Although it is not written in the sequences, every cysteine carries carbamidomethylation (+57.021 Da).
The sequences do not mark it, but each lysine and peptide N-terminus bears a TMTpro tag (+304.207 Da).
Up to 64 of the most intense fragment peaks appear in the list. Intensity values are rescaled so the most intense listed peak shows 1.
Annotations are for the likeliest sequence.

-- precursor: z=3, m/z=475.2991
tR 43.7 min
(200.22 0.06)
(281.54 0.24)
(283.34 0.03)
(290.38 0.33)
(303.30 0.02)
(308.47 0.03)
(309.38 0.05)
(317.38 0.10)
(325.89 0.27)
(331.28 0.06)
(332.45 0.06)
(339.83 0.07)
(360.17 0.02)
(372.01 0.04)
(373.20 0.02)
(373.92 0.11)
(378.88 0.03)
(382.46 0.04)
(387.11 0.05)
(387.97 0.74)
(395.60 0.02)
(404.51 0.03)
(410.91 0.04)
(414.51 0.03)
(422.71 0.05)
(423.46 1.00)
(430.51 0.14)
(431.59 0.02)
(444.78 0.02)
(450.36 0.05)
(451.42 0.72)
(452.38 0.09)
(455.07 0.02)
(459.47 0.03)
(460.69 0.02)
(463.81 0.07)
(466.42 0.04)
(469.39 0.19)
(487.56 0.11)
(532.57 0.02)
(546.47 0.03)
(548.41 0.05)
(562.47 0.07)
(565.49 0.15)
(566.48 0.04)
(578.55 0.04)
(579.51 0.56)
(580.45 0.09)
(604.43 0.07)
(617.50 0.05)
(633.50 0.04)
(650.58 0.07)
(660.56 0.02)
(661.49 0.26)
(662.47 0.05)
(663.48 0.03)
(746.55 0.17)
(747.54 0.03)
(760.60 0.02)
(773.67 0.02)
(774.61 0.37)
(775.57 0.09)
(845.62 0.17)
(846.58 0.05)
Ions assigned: y1 = 451.42, y2 = 579.51, y2++ = 290.38, y3 = 650.58, y3++ = 325.89, y4++ = 382.46, y5++ = 410.91, b3 = 604.43, b4 = 661.49, b4++ = 331.28, b5 = 774.61, b5++ = 387.97, b6 = 845.62, b6++ = 423.46, b7++ = 487.56, y2-NH3 = 562.47, y4-NH3 or a5 = 746.55, p-H2O+++ = 469.39, y1 isotope = 452.38, y2 isotope = 580.45, b4 isotope = 662.47, b5 isotope = 775.57, b6 isotope = 846.58
What it could be:
1. EGLGLAQK | strong
Mods: only the fixed ones; Formula: C51[13C]14H112N12[15N]4O18; Theoretical neutral mass: 1422.8692 Da; Error: +4.4 ppm; Intensity explained: 73%; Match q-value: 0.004; Species: Homo sapiens

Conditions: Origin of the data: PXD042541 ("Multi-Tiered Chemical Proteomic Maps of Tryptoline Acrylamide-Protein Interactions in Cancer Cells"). Sample species: Homo sapiens. Sample details: strain: Ramos; material: cells. Cleavage enzyme: trypsin. Fragmented using CID. Fragment masses are of low resolution, good to about 0.5 m/z.